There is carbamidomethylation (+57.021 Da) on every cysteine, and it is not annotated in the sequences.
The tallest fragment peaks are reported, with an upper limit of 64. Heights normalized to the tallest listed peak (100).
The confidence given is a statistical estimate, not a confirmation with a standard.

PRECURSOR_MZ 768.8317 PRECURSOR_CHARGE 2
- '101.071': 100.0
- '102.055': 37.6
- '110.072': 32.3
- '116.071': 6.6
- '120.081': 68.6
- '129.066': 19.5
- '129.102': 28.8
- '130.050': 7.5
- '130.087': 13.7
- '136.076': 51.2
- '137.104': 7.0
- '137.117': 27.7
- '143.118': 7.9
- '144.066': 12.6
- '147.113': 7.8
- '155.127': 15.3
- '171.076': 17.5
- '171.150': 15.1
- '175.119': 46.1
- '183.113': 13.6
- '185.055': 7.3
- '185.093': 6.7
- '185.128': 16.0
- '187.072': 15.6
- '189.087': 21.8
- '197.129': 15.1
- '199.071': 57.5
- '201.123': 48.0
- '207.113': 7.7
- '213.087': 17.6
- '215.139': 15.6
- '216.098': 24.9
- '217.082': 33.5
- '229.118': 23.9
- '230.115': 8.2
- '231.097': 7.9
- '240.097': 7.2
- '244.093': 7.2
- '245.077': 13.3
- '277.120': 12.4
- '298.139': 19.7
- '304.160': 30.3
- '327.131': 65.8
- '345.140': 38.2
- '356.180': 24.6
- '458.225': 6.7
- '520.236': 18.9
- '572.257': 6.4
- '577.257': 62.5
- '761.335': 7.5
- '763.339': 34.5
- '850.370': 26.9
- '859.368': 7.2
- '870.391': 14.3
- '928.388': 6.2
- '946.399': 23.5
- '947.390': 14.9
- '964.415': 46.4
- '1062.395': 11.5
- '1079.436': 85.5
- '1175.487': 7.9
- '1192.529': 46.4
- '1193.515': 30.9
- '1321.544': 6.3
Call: N(deam)TQIDNSWGSEER
Confidence: 0.90
Runners-up: NTQ(deam)IDNSWGSEER 0.05
PTMs: deamidation on N1
Formula: C62H93N19O27
Calculated monoisotopic mass: 1535.6488 Da
Cleavages seen: 10 of 12
Taxon: Homo sapiens
Residues whose order the peaks leave open: N1-T2, S10-E11
Ion assignments, assuming the first:
ion	m/z
y1 +R	175.12
y2 +E	304.16
y4 +SE	520.24
y5 +G	577.26
y6 +W	763.34
y7 +S	850.37
y8 +N	964.42
y9 +D	1079.44
y10 +I	1192.53
b2 +N(deam)T	217.08
b3 +Q	345.14
b4 +I	458.23
y8-H2O	946.40
y8-NH3	947.39
y10-NH3	1175.49
b2-H2O	199.07
b3-H2O	327.13
a2	189.09
internal ID-CO	201.12
internal ID	229.12
internal TQ	230.12
Imm-Q	101.07
Imm-E	102.06

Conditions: Sample organism: Homo sapiens. Protease used: trypsin. Peptides were fragmented with HCD.